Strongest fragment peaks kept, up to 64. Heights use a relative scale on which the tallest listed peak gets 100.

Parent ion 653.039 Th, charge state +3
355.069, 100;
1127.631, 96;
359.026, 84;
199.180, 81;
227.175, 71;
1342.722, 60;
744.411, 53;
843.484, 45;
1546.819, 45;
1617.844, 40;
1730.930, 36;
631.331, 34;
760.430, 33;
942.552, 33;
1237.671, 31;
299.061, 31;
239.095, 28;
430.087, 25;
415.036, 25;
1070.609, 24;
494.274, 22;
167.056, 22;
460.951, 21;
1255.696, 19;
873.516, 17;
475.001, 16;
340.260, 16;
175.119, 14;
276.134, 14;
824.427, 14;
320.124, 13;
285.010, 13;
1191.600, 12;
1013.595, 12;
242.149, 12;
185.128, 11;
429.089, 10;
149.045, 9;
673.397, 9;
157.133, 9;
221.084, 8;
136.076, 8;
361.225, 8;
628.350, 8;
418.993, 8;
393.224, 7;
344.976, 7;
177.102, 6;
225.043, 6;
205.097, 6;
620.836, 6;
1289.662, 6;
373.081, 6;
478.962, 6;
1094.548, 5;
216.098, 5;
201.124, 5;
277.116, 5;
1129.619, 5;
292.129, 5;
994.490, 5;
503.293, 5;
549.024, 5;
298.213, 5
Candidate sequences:
* IILAGFSQGGAVVLHTAFR (confidence 0.99)
Modified residues: none
Matched intensity: 58%
Cleavages seen: 15 of 18
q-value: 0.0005
Precursor neutral mass: 1956.095 Da
Labelled peaks:
LA-28 internal: 157.133
y1: 175.119
GF-28 internal: 177.102
LA internal: 185.128
a2: 199.180
GF internal: 205.097
SQ internal: 216.098
b2: 227.175
LAG internal: 242.149
AGF internal: 276.134
GFS internal: 292.129
ILA internal: 298.213
b3: 340.260
y3: 393.224
y4: 494.274
y12(2+): 628.350
y5: 631.331
y6: 744.411
y7: 843.484
y8: 942.552
y9: 1013.595
y10: 1070.609
y11: 1127.631
y12-18: 1237.671
y12: 1255.696
y13: 1342.722
y15: 1546.819
y16: 1617.844
y17: 1730.930

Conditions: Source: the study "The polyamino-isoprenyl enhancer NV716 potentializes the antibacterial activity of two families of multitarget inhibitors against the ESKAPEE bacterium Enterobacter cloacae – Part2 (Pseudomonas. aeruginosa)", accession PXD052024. Sample: Pseudomonas aeruginosa BWHPSA046. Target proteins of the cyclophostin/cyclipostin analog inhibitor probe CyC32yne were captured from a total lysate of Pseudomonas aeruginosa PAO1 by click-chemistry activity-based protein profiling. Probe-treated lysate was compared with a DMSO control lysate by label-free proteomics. Proteins were subjected to digestion with trypsin. The experiment used Q Exactive Plus as its mass spectrometer. Fragment m/z values are singly charged equivalents where a charge could be assigned, and as recorded otherwise.